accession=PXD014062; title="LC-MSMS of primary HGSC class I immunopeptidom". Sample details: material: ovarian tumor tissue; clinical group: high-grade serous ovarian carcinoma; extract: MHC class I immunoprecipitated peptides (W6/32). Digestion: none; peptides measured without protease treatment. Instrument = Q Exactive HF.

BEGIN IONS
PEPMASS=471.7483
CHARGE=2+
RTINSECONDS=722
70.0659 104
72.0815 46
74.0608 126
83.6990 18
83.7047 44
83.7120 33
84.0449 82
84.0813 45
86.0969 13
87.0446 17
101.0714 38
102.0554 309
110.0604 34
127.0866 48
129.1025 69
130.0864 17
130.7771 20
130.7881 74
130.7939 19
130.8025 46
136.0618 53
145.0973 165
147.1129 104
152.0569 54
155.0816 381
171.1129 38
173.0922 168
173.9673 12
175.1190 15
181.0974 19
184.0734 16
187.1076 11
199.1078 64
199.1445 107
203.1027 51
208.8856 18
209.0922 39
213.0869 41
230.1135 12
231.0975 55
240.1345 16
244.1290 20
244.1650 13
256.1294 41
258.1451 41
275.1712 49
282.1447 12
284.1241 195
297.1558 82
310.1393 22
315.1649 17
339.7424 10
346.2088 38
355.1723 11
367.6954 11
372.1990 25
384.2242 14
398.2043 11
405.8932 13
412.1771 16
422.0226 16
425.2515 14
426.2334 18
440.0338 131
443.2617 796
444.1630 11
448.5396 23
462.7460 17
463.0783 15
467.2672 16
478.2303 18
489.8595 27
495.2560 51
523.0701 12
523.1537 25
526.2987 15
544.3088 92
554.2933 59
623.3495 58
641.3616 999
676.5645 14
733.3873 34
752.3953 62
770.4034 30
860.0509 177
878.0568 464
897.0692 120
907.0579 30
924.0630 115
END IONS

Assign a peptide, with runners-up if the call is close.
1. ATEPTPAQK (99%)

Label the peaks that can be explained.
y1 = 147.1129 | y2 = 275.1712 | y3 = 346.2088 | y4 = 443.2617 | y5 = 544.3088 | y6 = 641.3616 | y7 = 770.4034 | b2 = 173.0922 | y1-H2O = 129.1025 | y1-NH3 = 130.0864 | y2-NH3 = 258.1451 | y4-H2O = 425.2515 | y4-NH3 = 426.2334 | y5-H2O = 526.2987 | y6-H2O = 623.3495 | y7-H2O = 752.3953 | b2-H2O = 155.0816 | b3-H2O = 284.1241 | a2 = 145.0973 | precursor-H2O^2 = 462.7460 | internal PT-CO = 171.1129 | internal PT-H2O = 181.0974 | internal PT = 199.1078 | internal TE-CO = 203.1027 | internal TE-H2O = 213.0869 | internal TE = 231.0975 | internal PAQ = 297.1558 | internal TPAQ = 398.2043 | internal PTPAQ = 495.2560 | Imm-P = 70.0659 | Imm-T = 74.0608 | Imm-E-H2O = 84.0449 | Imm-K-NH3 = 84.0813 | Imm-Q = 101.0714 | Imm-E = 102.0554

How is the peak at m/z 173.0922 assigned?
Peak m/z 173.0922 -> b2: the first 2 residues (AT), charge 1+.

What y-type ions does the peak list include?
y1, y2, y3, y4, y5, y6 and y7.